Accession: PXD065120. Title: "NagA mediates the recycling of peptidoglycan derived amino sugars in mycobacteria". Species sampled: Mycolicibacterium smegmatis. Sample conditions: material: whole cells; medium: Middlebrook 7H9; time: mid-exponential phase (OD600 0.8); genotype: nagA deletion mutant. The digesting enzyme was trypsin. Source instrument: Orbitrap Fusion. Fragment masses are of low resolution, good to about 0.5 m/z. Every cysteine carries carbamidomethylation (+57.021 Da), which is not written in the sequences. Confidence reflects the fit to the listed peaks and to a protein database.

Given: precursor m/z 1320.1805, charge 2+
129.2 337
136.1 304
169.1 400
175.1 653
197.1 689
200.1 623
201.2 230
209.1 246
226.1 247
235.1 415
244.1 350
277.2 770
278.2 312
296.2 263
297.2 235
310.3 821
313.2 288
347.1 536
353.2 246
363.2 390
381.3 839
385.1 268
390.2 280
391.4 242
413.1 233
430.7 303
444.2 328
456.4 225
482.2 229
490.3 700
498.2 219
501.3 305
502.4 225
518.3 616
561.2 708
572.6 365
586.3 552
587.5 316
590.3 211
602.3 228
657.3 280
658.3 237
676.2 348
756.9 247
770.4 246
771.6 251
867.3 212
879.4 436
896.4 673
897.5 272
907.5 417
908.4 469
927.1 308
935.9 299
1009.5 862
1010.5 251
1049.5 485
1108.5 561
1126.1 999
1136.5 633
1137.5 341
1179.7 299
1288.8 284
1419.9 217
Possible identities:
#1 FEIPVIAHPTDALVSPEFAIEMGR (highly likely)
Modifications: none
Elemental formula: C121H187N29O35S
Calculated monoisotopic mass: 2638.3465 Da
Mass error: -0.0 ppm
Intensity explained: 21%
Species: Mycolicibacterium smegmatis
Precursor neutral mass: 2638.346 Da
Fragment ions:
129.2 337 unknown
136.1 304 unknown
169.1 400 unknown
175.1 653 y1
197.1 689 unknown
200.1 623 unknown
201.2 230 unknown
209.1 246 unknown
226.1 247 unknown
235.1 415 unknown
244.1 350 unknown
277.2 770 b2
278.2 312 unknown
296.2 263 unknown
297.2 235 unknown
310.3 821 unknown
313.2 288 unknown
347.1 536 unknown
353.2 246 unknown
363.2 390 y3
381.3 839 unknown
385.1 268 unknown
390.2 280 b3
391.4 242 unknown
413.1 233 unknown
430.7 303 unknown
444.2 328 unknown
456.4 225 unknown
482.2 229 unknown
490.3 700 unknown
498.2 219 unknown
501.3 305 unknown
502.4 225 unknown
518.3 616 unknown
561.2 708 unknown
572.6 365 unknown
586.3 552 b5
587.5 316 unknown
590.3 211 unknown
602.3 228 unknown
657.3 280 unknown
658.3 237 unknown
676.2 348 y6
756.9 247 unknown
770.4 246 b7
771.6 251 unknown
867.3 212 unknown
879.4 436 unknown
896.4 673 unknown
897.5 272 unknown
907.5 417 b8
908.4 469 unknown
927.1 308 unknown
935.9 299 unknown
1009.5 862 unknown
1010.5 251 unknown
1049.5 485 y9
1108.5 561 unknown
1126.1 999 unknown
1136.5 633 y10
1137.5 341 y10 isotope
1179.7 299 unknown
1288.8 284 unknown
1419.9 217 y13